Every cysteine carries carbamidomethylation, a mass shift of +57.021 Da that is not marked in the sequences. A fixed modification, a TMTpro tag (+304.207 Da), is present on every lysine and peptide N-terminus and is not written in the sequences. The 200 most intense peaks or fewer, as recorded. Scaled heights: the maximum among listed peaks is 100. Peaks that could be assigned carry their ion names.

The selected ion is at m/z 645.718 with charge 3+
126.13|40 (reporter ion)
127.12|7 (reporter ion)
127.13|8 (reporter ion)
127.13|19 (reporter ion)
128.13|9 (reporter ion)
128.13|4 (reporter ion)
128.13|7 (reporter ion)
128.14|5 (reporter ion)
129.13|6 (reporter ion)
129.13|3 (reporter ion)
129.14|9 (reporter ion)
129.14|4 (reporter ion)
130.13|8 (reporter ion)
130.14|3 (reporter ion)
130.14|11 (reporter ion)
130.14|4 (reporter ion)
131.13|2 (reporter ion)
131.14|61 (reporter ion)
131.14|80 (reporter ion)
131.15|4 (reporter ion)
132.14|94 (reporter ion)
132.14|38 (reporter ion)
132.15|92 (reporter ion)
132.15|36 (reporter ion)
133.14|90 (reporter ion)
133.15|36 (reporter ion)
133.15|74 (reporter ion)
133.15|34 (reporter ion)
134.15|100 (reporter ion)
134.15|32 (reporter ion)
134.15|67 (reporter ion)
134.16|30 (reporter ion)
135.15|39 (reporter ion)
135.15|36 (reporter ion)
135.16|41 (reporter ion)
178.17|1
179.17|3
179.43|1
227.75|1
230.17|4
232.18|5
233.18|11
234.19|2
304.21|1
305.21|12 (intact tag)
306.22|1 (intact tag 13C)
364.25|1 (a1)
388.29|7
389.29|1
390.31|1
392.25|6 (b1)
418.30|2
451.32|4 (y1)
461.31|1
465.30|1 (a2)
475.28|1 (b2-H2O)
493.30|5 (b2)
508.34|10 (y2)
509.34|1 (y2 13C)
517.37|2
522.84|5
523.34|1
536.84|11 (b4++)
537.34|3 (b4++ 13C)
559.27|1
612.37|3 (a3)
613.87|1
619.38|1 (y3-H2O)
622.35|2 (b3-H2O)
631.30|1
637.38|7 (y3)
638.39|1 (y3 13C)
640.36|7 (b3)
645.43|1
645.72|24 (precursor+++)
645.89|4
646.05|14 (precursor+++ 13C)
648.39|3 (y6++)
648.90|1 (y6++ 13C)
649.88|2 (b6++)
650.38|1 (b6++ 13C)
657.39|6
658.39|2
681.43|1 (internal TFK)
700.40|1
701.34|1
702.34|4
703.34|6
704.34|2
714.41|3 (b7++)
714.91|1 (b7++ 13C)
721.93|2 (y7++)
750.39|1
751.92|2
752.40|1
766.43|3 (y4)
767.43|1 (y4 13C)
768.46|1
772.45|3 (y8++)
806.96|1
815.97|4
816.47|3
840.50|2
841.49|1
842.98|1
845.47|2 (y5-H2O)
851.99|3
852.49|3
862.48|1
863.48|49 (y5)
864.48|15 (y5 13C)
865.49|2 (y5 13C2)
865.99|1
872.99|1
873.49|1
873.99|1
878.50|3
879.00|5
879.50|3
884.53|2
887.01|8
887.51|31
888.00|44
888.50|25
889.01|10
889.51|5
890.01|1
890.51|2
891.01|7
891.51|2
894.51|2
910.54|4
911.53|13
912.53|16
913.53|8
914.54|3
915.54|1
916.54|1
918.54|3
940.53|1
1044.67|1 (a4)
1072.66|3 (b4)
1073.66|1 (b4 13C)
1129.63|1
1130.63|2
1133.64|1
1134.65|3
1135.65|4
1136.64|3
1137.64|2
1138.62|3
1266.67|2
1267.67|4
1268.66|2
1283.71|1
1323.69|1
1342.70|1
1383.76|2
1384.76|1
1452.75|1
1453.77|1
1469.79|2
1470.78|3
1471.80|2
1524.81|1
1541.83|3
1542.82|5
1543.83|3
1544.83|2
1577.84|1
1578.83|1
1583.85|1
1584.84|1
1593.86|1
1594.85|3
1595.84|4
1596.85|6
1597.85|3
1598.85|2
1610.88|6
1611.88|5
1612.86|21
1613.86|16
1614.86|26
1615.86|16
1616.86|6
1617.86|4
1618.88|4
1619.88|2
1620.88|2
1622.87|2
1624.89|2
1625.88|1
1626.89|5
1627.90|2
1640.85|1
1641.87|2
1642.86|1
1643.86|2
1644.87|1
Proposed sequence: STFKPEEGK
Probability correct: 99%
Alternatives: n/a
Molecular formula: C69[13C]21H146N14[15N]6O25 | Monoisotopic mass: 1934.1295 Da | Bond coverage: 8 of 8 | From protein: Discoidin, CUB and LCCL domain-containing protein 2 (DCBLD2, Q96PD2) | Taxon: Homo sapiens | Order taken from the database: none

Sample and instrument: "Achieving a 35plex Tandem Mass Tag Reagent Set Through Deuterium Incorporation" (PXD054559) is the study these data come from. The sample derives from Homo sapiens. Sample details: material: cells. Proteolysis: trypsin. The fragments were produced by HCD.